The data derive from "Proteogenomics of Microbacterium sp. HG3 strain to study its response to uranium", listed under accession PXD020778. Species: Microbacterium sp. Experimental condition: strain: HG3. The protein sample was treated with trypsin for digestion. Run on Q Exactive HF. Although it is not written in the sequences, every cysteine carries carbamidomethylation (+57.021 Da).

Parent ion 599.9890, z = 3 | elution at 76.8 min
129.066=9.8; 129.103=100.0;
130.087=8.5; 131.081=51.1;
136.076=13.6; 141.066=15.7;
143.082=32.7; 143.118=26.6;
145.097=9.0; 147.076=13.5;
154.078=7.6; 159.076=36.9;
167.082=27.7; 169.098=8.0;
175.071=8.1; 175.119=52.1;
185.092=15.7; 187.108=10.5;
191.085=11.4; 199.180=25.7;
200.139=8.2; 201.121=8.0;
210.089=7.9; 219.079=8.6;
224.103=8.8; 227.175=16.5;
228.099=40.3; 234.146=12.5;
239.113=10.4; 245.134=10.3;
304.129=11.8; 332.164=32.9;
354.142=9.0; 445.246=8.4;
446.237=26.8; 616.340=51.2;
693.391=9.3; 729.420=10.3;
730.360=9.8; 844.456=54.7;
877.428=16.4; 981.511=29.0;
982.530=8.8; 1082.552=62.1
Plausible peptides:
1. GTSMLLITHDLGLAAER (0.99)
PTMs: none
Formula: C77H132N22O25S
Calculated mass: 1796.9455 Da
Precursor mass error: -0.2 ppm
Explained intensity: 62%
Bond coverage: 8 of 16
Labelled peaks: 131.081 [a2], 141.066 [b2-H2O], 143.082 [int AA], 159.076 [b2], 175.119 [y1], 191.085 [int SM-CO], 199.180 [int LL-CO], 219.079 [int SM], 227.175 [int LL], 228.099 [b3-H2O], 239.113 [int TH], 245.134 [int ML], 332.164 [int SML], 354.142 [int THD], 445.246 [int SMLL], 446.237 [y4], 616.340 [y6], 729.420 [y7], 844.456 [y8], 981.511 [y9], 1082.552 [y10]